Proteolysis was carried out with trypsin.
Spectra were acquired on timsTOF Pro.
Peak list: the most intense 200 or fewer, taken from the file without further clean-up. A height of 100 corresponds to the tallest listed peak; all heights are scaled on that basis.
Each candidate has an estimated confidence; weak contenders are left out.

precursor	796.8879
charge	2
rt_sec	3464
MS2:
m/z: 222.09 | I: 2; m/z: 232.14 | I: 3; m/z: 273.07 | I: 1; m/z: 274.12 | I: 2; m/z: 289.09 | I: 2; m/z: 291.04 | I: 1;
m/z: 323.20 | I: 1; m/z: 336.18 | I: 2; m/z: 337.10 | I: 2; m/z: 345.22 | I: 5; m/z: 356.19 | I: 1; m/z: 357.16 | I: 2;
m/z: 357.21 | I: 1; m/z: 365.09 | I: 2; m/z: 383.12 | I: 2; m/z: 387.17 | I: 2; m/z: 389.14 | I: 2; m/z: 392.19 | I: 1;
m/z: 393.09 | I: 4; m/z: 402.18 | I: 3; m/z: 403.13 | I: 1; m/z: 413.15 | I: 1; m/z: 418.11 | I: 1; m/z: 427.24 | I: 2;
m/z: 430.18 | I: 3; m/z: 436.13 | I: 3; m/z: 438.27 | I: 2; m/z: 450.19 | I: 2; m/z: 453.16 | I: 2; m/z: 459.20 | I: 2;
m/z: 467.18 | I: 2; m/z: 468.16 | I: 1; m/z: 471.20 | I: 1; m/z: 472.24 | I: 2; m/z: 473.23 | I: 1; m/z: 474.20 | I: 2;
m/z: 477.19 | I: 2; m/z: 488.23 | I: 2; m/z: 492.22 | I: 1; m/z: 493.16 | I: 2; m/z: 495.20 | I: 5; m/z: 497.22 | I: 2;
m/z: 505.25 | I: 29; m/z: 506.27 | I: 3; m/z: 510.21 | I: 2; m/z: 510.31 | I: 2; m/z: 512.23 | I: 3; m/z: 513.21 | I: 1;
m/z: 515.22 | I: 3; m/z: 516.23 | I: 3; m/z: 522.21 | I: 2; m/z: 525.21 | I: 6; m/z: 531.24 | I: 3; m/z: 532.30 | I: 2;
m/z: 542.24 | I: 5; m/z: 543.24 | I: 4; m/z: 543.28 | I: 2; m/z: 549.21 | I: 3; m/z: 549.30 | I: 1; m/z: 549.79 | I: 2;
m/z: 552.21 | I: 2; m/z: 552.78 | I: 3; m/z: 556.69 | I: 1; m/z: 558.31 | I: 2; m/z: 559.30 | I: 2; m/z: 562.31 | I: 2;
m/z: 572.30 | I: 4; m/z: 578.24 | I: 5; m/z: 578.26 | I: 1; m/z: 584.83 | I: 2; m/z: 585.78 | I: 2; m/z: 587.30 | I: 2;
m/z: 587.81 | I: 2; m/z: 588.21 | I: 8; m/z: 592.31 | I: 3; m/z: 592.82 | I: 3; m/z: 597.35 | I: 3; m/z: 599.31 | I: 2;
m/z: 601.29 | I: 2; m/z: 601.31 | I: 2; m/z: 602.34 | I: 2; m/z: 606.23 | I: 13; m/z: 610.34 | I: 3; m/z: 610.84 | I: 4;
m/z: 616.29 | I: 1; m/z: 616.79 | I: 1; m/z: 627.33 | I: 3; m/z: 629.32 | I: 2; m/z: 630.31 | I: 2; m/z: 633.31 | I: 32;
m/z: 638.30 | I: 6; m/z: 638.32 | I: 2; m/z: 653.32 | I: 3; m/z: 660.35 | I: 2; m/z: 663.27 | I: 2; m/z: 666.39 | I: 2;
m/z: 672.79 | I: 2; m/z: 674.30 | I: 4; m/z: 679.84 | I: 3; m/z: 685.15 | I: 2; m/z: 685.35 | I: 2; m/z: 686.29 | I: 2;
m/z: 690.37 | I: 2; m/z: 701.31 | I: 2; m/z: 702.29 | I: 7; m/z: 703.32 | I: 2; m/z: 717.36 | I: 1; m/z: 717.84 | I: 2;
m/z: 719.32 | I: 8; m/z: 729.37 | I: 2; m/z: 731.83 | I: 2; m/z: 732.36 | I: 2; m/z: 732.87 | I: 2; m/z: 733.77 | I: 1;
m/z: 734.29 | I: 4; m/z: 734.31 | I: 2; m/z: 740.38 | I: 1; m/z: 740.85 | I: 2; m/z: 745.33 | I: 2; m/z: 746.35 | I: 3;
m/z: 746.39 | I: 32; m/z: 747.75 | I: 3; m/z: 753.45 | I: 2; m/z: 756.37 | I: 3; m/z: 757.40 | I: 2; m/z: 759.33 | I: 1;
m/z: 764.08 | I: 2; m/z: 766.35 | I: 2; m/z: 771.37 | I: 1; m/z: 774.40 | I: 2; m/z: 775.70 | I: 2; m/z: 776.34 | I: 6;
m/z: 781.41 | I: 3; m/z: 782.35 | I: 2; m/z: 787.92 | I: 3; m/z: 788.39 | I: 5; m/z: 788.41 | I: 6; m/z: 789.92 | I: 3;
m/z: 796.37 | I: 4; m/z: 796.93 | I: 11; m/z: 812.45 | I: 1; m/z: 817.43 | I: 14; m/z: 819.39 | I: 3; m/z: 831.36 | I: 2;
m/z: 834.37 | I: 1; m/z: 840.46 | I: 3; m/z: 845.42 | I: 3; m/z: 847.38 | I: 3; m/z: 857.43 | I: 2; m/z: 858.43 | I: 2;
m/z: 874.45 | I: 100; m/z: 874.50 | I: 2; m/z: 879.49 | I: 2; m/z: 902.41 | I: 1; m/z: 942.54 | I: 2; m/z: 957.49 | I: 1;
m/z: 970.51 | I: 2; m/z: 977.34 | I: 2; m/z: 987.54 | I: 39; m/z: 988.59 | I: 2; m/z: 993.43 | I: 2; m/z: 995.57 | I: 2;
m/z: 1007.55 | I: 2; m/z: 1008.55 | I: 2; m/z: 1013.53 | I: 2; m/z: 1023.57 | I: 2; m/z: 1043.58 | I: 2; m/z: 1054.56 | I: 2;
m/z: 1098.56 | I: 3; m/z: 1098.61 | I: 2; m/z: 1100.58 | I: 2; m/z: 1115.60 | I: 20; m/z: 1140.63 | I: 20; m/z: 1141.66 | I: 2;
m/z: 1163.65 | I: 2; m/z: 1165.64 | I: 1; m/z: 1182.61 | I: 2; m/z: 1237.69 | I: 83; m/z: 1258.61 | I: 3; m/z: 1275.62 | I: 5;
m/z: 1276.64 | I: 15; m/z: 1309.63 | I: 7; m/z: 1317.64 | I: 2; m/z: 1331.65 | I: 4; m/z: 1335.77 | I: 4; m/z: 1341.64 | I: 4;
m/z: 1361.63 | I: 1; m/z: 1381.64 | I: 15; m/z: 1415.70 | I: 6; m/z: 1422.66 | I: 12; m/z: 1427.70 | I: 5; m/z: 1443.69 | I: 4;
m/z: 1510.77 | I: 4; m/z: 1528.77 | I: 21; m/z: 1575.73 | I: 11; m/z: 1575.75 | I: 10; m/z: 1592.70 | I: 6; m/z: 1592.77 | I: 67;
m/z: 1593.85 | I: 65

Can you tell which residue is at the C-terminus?
R, arginine.

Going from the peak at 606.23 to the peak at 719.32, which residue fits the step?
That is a gap of 113.09, so it matches leucine or isoleucine (L/I) (residue mass 113.08).

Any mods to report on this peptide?
Yes, list oxidation on M3, carbamidomethylation on C4 and carbamidomethylation on C11.

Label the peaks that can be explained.
* 232.14 = y2
* 345.22 = y3
* 402.18 = internal C(cam)QL
* 488.23 = y4-17
* 505.25 = y4
* 542.24 = b5-64
* 549.21 = internal M(ox)C(cam)QL
* 549.79 = y10-17^2
* 578.24 = a5
* 606.23 = b5
* 616.29 = y5-17
* 633.31 = y5
* 638.32 = y11^2
* 701.31 = b6-18
* 702.29 = b6-17
* 703.32 = y12-17^2
* 719.32 = b6
* 729.37 = y6-17
* 731.83 = y13-17^2
* 746.39 = y6
* 776.34 = b7
* 817.43 = y7
* 847.38 = b8
* 857.43 = y8-17
* 858.43 = y8-17 13C
* 874.45 = y8
* 970.51 = y9-17
* 987.54 = y9
* 1098.56 = y10-17
* 1115.60 = y10
* 1258.61 = y11-17
* 1275.62 = y11
* 1361.63 = b12
* 1422.66 = y12
* 1592.77 = precursor

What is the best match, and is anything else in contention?
  LGM(ox)C(cam)QLGALQC(cam)LGR: 99%
Apparently also in the isolation window: KWDGVQILNQYTK, 2+, precursor 796.92. Ions: y5 653.32, y7 879.49, y8 1007.55, b9 1054.56, b10 1182.61